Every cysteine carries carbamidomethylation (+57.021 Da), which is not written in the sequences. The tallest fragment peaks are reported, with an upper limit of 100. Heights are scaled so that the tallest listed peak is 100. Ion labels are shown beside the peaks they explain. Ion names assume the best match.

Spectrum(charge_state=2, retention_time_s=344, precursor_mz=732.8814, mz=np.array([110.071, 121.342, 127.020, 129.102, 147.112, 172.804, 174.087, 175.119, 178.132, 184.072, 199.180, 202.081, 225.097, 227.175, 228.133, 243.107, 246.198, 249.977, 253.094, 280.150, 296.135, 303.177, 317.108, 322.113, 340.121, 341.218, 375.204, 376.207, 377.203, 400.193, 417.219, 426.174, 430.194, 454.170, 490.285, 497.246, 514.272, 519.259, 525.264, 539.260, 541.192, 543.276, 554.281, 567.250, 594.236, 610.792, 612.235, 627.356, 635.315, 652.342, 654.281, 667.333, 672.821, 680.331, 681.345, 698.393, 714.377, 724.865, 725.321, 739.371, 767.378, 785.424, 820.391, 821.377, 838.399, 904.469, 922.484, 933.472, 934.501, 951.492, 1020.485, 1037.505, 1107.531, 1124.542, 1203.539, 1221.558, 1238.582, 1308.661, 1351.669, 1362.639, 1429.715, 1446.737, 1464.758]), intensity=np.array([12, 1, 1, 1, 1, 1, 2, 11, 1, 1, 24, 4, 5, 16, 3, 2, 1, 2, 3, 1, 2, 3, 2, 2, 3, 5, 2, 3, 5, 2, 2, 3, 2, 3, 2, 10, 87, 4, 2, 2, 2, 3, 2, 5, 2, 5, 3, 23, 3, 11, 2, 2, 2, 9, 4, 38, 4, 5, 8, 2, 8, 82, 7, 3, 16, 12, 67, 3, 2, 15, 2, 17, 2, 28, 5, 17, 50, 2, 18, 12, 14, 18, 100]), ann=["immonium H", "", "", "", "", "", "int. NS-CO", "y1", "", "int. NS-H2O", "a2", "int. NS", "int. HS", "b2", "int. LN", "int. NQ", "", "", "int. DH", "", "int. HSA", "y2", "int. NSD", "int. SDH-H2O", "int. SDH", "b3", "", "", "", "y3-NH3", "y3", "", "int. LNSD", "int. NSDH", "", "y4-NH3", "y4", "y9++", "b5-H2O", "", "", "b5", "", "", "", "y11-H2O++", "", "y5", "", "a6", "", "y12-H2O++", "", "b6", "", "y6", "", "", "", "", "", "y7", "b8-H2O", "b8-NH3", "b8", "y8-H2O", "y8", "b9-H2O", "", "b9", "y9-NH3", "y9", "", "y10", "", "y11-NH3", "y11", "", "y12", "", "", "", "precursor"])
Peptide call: LLNSDHSALPNQR, probability 99%
Modified residues: none
Calculated mass: 1463.7481 Da
Mass error: +0.1 ppm
Intensity explained: 85%
Bonds covered: 12 of 12
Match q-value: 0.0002
Measured neutral mass: 1463.748 Da
Order taken from the database: none

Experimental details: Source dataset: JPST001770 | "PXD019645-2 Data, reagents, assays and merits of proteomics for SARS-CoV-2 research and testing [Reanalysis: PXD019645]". The proteins had been digested by trypsin. The data come from Orbitrap Fusion Lumos.